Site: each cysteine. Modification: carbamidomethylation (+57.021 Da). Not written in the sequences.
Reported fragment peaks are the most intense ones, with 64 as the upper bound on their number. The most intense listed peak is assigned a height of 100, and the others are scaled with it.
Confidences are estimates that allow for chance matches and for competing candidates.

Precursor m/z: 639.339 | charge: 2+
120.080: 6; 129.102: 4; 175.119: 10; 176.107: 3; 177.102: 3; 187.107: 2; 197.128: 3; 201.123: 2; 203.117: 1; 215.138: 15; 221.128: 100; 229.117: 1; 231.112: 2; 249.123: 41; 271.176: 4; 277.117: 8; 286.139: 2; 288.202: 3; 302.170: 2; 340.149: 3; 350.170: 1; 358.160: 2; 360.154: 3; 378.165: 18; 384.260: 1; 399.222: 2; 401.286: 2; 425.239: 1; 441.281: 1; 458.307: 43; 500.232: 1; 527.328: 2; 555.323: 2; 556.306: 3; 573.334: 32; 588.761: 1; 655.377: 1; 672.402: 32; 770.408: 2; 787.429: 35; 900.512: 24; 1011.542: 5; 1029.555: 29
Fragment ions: y1 +R 175.119, y2 +L 288.202, y3 +I 401.286, y4 +G 458.307, y5 +N[+0.9840] 573.334, y6 +V 672.402, y7 +D 787.429, y8 +I 900.512, y9 +E 1029.555, b2 +TF 249.123, b3 +E 378.165, y2-NH3 271.176, y3-NH3 384.260, y4-NH3 441.281, y5-NH3 556.306, y6-NH3 655.377, y7-NH3 770.408, y9-H2O 1011.542, b2-H2O 231.112, b3-H2O 360.154, a2 221.128, a3 350.170, int(ID-CO) 201.123, int(ID) 229.117, int(FE) 277.117, int(N[+0.9840]GI) 286.139, int(EID-H2O) 340.149, int(EID) 358.160, int(N[+0.9840]GIL) 399.222, immonium F 120.080
Suggested sequence: TFEIDVN[+0.9840]GILR
Confidence: secure
Modified residues: deamidation on N7
Calculated monoisotopic mass: 1276.6663 Da
Backbone bonds with an ion: 9 of 10
Protein: Endoplasmic reticulum chaperone BiP (HSPA5, P11021)
Residues: 500-510
Species: Homo sapiens
Precursor neutral mass: 1276.663 Da
Residues whose order the peaks leave open: T1-F2

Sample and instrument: Species sampled: Homo sapiens. Sample conditions: clinical group: histologically normal; time: adult; material: monocytes; extract: basic reversed-phase peptide fractionation; method: basic reversed-phase fractionation, LTQ Orbitrap Elite; fraction: 12. Fragmentation was done with HCD.